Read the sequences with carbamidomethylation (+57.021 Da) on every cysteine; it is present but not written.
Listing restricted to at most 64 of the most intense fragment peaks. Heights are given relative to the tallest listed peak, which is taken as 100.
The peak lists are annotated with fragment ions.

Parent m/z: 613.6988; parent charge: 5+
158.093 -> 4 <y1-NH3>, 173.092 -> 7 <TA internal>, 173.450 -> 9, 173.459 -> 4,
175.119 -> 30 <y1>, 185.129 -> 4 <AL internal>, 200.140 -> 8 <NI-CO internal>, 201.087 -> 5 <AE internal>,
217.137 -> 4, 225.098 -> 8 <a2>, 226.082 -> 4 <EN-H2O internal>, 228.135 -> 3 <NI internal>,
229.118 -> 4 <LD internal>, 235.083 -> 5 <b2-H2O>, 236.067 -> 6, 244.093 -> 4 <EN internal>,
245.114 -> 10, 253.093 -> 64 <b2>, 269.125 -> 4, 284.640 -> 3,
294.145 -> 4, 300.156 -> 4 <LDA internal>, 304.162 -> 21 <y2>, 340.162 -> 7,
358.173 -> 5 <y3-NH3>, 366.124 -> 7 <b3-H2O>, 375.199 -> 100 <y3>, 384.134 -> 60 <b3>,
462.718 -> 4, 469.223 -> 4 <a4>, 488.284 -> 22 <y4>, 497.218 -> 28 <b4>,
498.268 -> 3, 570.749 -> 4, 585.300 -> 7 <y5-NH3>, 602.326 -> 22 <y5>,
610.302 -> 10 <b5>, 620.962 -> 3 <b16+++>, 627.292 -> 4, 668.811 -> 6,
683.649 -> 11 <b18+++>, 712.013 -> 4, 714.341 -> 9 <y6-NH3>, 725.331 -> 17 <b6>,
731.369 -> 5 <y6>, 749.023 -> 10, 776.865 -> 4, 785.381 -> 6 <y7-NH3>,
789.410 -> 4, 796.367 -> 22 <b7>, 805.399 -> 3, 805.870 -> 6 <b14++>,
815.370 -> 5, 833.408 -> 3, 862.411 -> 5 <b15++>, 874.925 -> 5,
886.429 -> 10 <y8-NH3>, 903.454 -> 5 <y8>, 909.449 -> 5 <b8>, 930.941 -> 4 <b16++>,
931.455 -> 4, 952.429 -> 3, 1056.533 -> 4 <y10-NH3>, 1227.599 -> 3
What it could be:
- DHMILDALTDAYHNIHMGITAENIAER, 0.99
PTMs: none | Calculated monoisotopic mass: 3063.4542 Da | Error: +1.1 ppm | Matched intensity: 82% | Bond coverage: 18 of 26 | Protein match: Acetyl-CoA C-acetyltransferase (atoB, D5RE94) | Species: Fusobacterium nucleatum

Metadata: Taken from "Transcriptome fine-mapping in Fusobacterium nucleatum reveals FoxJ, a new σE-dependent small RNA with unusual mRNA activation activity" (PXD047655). The sample material stems from Fusobacterium nucleatum subsp. nucleatum ATCC 23726. Recorded for this sample: strain: ATCC 23726; material: cells; genome: NZ_CP028109.1. Enzyme used for proteolysis: trypsin. Mass spectrometer: Orbitrap Fusion. Fragmentation method: HCD.